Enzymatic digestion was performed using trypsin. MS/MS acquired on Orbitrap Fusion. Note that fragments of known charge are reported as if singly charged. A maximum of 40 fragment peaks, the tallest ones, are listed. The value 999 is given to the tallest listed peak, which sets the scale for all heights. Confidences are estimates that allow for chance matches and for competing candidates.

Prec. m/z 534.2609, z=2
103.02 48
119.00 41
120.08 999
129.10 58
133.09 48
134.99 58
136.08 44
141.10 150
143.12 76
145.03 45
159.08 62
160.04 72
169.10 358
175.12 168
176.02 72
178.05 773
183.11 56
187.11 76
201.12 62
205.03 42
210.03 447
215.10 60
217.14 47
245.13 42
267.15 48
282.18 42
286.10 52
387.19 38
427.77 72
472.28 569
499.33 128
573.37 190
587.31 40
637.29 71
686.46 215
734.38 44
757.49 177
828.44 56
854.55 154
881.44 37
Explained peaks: y1+ (175.12), y4+ (472.28), y5+ (587.31), y6+ (734.38), y7+ (881.44), a2+ (159.08), imm F (120.08)
Likeliest peptide: ADFFDPSIR - very high
Modified residues: none | Elemental formula: C49H70N12O15 | Theoretical neutral mass: 1066.5084 Da | Share of listed intensity explained: 33% | Backbone bonds with an ion: 5 of 8 | Order not shown by the fragments: A1-D2, P6-I8